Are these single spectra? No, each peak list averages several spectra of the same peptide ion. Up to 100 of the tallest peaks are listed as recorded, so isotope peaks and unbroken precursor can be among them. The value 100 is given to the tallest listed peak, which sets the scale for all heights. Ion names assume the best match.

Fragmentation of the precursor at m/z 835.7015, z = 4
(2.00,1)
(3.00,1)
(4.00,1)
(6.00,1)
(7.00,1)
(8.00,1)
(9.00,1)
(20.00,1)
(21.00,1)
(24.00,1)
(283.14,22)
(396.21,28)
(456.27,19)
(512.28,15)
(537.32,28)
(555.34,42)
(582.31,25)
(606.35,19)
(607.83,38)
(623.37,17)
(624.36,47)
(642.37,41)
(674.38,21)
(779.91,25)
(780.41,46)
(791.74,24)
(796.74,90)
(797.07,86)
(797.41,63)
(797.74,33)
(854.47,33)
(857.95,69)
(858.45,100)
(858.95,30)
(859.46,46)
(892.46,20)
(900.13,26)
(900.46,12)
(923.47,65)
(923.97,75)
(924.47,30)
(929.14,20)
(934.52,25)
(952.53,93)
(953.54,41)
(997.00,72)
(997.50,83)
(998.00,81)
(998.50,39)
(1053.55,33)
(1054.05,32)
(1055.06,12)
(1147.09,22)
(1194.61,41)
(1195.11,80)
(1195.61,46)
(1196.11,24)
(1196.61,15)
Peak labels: 283.14: int. PGQ; 396.21: int. PGQI; 555.34: b6; 607.83: y11++; 623.37: y5; 624.36: b7-H2O; 642.37: b7; 779.91: y14++; 780.41: y14++ 13C; 796.74: y22+++; 797.07: y22+++ 13C; 797.41: y22+++ 13C2; 797.74: y22+++ 13C3; 857.95: y16++; 858.45: y16++ 13C; 858.95: y16++ 13C2; 859.46: y16++ 13C3; 892.46: y8; 900.13: y25+++; 900.46: y25+++ 13C; 923.47: y17++; 923.97: y17++ 13C; 924.47: y17++ 13C2; 929.14: y26+++; 934.52: b10-H2O; 952.53: b10; 953.54: b10 13C; 997.00: y18++; 997.50: y18++ 13C; 998.00: y18++ 13C2; 998.50: y18++ 13C3; 1053.55: y19++; 1054.05: y19++ 13C; 1194.61: y22++; 1195.11: y22++ 13C; 1195.61: y22++ 13C2; 1196.11: y22++ 13C3
Best match: VASIALSPNVPGQIFMGVMVNPPKPGDISYLK
Chance of being right: 90%
Modifications: none
Elemental formula: C153H247N37O42S2
Matched intensity: 88%
Bonds covered: 11 of 31
Order not fixed by the main ion series: V1-L6, P8-V10, P11-Q13, G17-V18, M19-N21, P22-K24, P25-D27, I28-K32

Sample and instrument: Organism(s): Zea mays. Fragmentation was done with CID.